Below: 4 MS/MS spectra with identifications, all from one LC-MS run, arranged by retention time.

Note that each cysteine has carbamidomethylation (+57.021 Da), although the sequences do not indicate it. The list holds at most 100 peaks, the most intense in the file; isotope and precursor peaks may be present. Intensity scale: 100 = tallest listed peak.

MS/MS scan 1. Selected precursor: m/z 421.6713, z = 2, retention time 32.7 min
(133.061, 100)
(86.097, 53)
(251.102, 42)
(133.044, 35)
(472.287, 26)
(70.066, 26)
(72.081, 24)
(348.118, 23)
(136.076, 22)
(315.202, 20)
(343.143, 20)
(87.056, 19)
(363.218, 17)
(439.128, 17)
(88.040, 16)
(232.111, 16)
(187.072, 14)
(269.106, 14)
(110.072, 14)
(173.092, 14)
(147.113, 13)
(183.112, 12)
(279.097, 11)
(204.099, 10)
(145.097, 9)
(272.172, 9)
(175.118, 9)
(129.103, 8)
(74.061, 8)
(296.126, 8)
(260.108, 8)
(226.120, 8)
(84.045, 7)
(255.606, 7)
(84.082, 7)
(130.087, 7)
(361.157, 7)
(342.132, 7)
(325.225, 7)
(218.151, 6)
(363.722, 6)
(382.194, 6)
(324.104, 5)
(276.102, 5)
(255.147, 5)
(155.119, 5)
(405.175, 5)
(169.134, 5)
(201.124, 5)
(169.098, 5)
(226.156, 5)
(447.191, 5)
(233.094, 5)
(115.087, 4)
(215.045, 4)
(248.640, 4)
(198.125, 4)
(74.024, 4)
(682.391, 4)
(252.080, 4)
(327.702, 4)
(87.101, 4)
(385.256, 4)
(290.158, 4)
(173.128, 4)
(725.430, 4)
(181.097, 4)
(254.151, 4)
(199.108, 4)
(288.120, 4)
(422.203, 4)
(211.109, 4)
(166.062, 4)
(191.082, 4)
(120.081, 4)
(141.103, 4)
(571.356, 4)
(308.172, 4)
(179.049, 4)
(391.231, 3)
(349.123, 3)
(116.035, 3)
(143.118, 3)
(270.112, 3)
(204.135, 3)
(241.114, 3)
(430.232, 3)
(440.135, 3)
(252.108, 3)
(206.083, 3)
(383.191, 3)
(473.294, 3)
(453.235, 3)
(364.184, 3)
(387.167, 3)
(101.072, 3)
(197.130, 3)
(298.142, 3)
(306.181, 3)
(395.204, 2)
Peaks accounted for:
133.061 y_1 +N
204.099 y_2 +A
279.097 b_2 +DY
439.128 b_3 +C
116.035 y_1-17
187.072 y_2-17
288.120 y_3-17
88.040 a_1
251.102 a_2
343.143 internal-CVT-18
361.157 internal-CVT
72.081 immonium V
74.061 immonium T
87.056 immonium N
133.044 immonium C(cam)
136.076 immonium Y
252.108 a_2 M+1
440.135 b_3 M+1
Proposed peptide: DYCVTAN
Probability: 90%

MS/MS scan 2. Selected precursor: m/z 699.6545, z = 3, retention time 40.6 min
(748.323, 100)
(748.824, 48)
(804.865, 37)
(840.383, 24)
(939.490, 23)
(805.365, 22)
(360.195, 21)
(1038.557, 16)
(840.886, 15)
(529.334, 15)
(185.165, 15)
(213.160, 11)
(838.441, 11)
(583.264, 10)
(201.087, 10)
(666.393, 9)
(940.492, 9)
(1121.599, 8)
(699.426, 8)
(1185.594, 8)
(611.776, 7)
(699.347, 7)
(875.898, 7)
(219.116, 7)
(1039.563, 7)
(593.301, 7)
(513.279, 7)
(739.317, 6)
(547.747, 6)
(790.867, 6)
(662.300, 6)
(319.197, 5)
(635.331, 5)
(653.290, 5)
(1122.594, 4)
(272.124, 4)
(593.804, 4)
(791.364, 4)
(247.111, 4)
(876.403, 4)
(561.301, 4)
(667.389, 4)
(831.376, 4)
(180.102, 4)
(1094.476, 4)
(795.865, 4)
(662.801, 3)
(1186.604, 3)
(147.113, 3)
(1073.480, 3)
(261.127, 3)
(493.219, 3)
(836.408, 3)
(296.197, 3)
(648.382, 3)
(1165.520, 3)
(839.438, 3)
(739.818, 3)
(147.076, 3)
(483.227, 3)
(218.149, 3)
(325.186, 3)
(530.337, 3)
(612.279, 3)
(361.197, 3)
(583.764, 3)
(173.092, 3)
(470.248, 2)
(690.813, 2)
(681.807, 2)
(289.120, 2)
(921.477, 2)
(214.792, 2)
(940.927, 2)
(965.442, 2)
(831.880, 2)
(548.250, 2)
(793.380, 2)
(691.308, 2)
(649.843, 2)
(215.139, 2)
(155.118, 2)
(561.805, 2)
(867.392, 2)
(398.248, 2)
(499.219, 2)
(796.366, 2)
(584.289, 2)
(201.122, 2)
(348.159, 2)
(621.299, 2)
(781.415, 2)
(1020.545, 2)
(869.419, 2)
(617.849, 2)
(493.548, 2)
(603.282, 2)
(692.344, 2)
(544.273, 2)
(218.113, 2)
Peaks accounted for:
147.076 y_2 +AG
218.113 y_3 +A
398.248 b_3 +RLQ
513.279 b_4 +N[Deamidated]
836.408 b_7 +GEH
965.442 b_8 +E
483.227 b_8^2
1094.476 b_9 +E
547.747 b_9^2
1165.520 b_10 +A
583.264 b_10^2
611.776 b_11^2 +G
662.300 b_12^2 +T
690.813 b_13^2 +G
748.323 b_14^2 +D
804.865 b_15^2 +L
840.383 b_16^2 +A
875.898 b_17^2 +A
653.290 b_12-18^2
681.807 b_13-18^2
739.317 b_14-18^2
795.865 b_15-18^2
831.376 b_16-18^2
867.392 b_17-17^2
173.092 internal-EA-28
201.087 internal-EA
272.124 internal-AAE
548.250 b_9^2 M+1
583.764 b_10^2 M+1
612.279 b_11^2 M+1
662.801 b_12^2 M+1
691.308 b_13^2 M+1
739.818 b_14-18^2 M+1
748.824 b_14^2 M+1
796.366 b_15-18^2 M+1
805.365 b_15^2 M+1
831.880 b_16-18^2 M+1
840.886 b_16^2 M+1
876.403 b_17^2 M+1
Proposed peptide: RLQN[Deamidated]GEHEEAGTGDLAAEAAG
Probability: 98%

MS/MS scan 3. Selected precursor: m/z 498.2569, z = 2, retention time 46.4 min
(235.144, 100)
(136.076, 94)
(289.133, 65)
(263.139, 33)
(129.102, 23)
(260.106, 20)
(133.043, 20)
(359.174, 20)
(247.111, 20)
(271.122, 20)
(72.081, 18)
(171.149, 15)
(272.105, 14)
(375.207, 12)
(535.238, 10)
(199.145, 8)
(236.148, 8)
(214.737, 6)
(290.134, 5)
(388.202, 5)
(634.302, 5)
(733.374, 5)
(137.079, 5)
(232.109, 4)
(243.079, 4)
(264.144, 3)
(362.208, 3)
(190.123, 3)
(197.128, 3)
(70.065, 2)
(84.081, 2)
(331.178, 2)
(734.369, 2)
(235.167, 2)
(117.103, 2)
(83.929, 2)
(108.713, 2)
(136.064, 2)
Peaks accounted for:
247.111 y_2 +PM
375.207 y_3 +K
535.238 y_4 +C
634.302 y_5 +V
733.374 y_6 +V
263.139 b_2 +YV
362.208 b_3 +V
235.144 a_2
171.149 internal-VV-28
199.145 internal-VV
260.106 internal-VC
289.133 internal-CK
359.174 internal-VVC
388.202 internal-VCK
70.065 immonium P
72.081 immonium V
84.081 immonium K-17
133.043 immonium C(cam)
136.076 immonium Y
137.079 immonium Y M+1
236.148 a_2 M+1
264.144 b_2 M+1
290.134 internal-CK M+1
Proposed peptide: YVVVCKPM
Probability: 99%

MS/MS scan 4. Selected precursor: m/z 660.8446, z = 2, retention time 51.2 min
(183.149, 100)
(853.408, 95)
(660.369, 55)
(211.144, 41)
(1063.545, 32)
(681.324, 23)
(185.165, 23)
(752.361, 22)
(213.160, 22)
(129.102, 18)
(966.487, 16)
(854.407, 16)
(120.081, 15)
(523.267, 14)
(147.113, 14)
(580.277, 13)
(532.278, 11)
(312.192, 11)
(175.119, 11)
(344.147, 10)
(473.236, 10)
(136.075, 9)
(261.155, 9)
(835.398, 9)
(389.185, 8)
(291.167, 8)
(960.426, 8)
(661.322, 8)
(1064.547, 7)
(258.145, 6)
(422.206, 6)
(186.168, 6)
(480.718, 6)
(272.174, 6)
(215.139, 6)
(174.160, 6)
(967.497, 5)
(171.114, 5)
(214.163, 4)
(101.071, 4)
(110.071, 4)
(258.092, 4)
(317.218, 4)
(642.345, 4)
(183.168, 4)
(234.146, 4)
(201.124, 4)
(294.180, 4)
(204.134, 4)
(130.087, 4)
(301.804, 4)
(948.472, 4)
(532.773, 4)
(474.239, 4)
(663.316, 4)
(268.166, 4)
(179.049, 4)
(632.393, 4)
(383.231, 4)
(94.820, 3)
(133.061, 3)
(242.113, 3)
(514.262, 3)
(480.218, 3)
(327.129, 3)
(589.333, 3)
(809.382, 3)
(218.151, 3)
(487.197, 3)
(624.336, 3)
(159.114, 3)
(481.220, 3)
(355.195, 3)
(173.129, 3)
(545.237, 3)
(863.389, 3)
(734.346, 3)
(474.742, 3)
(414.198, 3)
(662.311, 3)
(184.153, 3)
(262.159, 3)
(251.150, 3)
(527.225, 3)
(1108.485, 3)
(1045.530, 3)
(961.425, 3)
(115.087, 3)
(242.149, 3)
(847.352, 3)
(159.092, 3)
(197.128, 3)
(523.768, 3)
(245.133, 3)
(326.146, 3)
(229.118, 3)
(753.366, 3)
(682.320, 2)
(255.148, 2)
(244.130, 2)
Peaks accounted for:
147.113 y_1 +K
234.146 y_2 +S
291.167 y_3 +G
422.206 y_4 +M
580.277 y_6 +GT
681.324 y_7 +T
752.361 y_8 +A
853.408 y_9 +T
966.487 y_10 +I
1063.545 y_11 +P
532.278 y_11^2
258.145 b_3 +SGI
355.195 b_4 +P
129.102 y_1-18
130.087 y_1-17
663.316 y_7-18
734.346 y_8-18
835.398 y_9-18
1045.530 y_11-18
523.267 y_11-18^2
268.166 internal-GIP
294.180 internal-PIT-18
312.192 internal-PIT
383.231 internal-PITA
523.768 y_11-18^2 M+1
753.366 y_8 M+1
854.407 y_9 M+1
967.497 y_10 M+1
1064.547 y_11 M+1
Proposed peptide: SGIPITATGTMGSK
Probability: 99%

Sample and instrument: Organisms in this study: Bos taurus and Mus musculus. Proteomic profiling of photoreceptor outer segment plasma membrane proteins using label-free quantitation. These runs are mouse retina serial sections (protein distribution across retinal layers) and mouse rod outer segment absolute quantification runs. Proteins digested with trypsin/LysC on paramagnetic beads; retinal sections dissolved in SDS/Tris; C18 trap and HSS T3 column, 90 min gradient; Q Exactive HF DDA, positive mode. The sample: material: retina serial section; section number: 3. The peptides come from proteins digested with trypsin. Fragmentation by HCD; spectra measured on Q Exactive HF.